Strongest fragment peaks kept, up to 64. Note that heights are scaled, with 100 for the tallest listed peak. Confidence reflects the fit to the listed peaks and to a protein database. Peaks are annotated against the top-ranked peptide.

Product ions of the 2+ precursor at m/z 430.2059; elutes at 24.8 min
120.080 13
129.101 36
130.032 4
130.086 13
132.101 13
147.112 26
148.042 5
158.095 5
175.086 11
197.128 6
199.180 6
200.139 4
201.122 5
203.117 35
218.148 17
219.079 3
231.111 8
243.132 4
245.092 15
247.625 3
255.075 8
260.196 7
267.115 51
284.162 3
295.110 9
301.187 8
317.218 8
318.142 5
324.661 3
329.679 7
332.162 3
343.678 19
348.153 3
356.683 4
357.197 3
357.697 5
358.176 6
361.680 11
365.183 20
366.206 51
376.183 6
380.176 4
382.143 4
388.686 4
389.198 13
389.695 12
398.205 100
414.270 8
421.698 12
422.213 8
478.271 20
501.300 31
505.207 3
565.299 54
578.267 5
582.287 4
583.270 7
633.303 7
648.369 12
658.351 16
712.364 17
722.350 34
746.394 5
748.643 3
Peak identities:
120.080 → imm. F
129.101 → y1-H2O
130.086 → y1-NH3
147.112 → y1
200.139 → y2-H2O
201.122 → y2-NH3
218.148 → y2
231.111 → b2-CH4SO
267.115 → a2
295.110 → b2
301.187 → y3-CH4SO
318.142 → b3-CH4SO
332.162 → LM[Oxidation]A internal
348.153 → y3-NH3
356.683 → y6²⁺
365.183 → y3
382.143 → b3
398.205 → precursor-CH4SO²⁺
414.270 → y4-CH4SO
421.698 → precursor-NH3²⁺
478.271 → y4
501.300 → y5-CH4SO
565.299 → y5
648.369 → y6-CH4SO
712.364 → y6
Interpretation: M[Oxidation]FSLM[Oxidation]AK
Confidence: 99%
PTMs: oxidation on M1 and oxidation on M5; Elemental formula: C37H62N8O11S2; Calculated monoisotopic mass: 858.3979 Da; Share of listed intensity explained: 57%; Bonds covered: 6 of 6; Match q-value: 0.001; Residues whose order the peaks leave open: none

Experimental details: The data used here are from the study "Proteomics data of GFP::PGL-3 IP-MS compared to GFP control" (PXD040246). The sample was obtained from Caenorhabditis elegans. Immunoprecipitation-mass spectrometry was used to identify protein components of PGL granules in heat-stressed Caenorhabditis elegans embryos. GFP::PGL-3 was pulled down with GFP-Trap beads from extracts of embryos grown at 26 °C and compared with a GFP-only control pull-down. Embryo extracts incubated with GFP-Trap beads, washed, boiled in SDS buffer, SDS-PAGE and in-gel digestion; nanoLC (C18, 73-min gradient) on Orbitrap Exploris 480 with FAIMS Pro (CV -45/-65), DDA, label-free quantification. Sample details: material: embryos; treatment: heat stress (26 °C); extract: GFP-Trap immunoprecipitation. Digest: trypsin. Recorded with HCD fragmentation (instrument: Orbitrap Exploris 480).